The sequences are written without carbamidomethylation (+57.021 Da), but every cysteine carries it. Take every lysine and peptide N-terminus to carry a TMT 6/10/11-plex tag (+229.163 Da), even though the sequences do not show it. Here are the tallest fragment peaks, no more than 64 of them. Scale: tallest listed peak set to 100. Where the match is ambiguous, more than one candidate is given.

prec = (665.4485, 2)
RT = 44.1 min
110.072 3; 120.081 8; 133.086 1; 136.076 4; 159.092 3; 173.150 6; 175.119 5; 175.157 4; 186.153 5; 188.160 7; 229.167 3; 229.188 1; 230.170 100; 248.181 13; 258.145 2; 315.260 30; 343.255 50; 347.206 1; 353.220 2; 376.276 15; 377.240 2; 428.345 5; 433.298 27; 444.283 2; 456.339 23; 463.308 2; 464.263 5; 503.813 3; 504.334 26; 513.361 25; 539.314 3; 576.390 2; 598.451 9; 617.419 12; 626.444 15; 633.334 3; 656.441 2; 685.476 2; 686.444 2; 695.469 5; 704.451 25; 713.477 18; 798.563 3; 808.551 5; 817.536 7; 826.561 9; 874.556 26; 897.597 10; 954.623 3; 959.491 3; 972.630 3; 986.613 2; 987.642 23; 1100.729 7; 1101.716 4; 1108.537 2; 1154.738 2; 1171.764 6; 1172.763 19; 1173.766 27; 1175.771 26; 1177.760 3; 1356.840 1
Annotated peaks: 230.17 -> intact tag, 258.15 -> internal GLS, 315.26 -> a(1), 343.26 -> b(1), 376.28 -> y(1), 428.35 -> a(2), 433.30 -> y(2), 456.34 -> b(2), 504.33 -> y(3), 513.36 -> b(3), 598.45 -> a(4), 617.42 -> y(4), 626.44 -> b(4), 656.44 -> precursor-18^2, 686.44 -> y(5)-18, 695.47 -> b(5)-18, 704.45 -> y(5), 713.48 -> b(5), 798.56 -> a(6), 808.55 -> b(6)-18, 817.54 -> y(6), 826.56 -> b(6), 874.56 -> y(7), 897.60 -> b(7), 954.62 -> b(8), 987.64 -> y(8)
Interpretation: LLGLSLAGK (0.99)
Calculated monoisotopic mass: 1328.8797 Da
Precursor error: +2.1 ppm
Intensity explained: 71%
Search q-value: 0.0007
From protein: Lymphatic vessel endothelial hyaluronic acid receptor 1 (LYVE1, Q9Y5Y7)
Protein positions: 63-71
Species: Homo sapiens
Observed mass: 1328.882 Da
Residues whose order the peaks leave open: none

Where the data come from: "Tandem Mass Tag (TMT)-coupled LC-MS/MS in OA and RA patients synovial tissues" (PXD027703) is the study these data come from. The analysed material came from Homo sapiens. Conditions of this sample: run type: fraction series; material: synovial tissue; mixed groups: rheumatoid arthritis pools and osteoarthritis pools; extract: high pH reversed-phase peptide fraction. Protein digestion was performed with trypsin. The measurements used Q Exactive as the mass spectrometer and HCD for fragmentation.